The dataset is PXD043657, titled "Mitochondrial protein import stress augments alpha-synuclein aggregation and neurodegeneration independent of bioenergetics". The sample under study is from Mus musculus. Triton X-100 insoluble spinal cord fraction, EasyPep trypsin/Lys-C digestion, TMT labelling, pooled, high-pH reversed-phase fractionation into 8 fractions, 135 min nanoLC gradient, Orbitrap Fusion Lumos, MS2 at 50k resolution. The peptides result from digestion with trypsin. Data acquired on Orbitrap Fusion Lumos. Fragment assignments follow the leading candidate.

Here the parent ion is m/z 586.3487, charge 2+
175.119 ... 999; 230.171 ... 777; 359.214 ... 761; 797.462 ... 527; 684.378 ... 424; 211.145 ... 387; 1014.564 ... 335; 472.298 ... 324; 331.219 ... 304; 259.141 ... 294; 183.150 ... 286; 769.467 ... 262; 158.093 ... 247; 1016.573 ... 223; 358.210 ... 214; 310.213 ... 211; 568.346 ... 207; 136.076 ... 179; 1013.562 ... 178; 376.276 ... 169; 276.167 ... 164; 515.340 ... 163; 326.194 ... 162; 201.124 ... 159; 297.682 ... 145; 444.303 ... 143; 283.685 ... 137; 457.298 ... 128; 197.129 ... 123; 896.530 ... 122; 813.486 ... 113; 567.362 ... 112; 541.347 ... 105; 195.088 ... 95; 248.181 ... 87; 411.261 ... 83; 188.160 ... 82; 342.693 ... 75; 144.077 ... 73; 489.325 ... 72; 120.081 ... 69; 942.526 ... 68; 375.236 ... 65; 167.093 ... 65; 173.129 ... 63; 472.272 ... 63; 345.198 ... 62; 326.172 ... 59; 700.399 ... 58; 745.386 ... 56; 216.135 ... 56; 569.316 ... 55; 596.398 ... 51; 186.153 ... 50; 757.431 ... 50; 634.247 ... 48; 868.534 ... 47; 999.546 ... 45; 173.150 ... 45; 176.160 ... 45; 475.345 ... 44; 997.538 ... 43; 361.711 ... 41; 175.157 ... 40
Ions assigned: y1-NH3 = 158.093, int VT-CO = 173.129, y1 = 175.119, int PI-CO = 183.150, int VT = 201.124, int PI = 211.145, cleaved tag = 230.171, y2-NH3 = 259.141, y2 = 276.167, int PIV = 310.213, int IDP = 326.172, a1 = 331.219, y3-NH3 = 358.210, b1 = 359.214, y3 = 375.236, int PIVT = 411.261, a2 = 444.303, b2 = 472.298, y5-H2O = 567.362, y5-NH3 = 568.346, b3-H2O = 569.316, b4 = 684.378, y6 = 700.399, a5 = 769.467, b5 = 797.462, y7 = 813.486, a6 = 868.534, b6 = 896.530
Leading candidate: (tmt)-EIDPIVTR (confidence 99%)
PTMs: a TMT 6/10/11-plex tag on the N-terminus | Chemical formula: C49[13C]4H91N12[15N]O16 | Calculated mass: 1170.6811 Da | Intensity explained: 68% | Bond coverage: 6 of 7 | From protein: Laminin subunit alpha-2 (Lama2, Q60675) | Order not shown by the fragments: D3-P4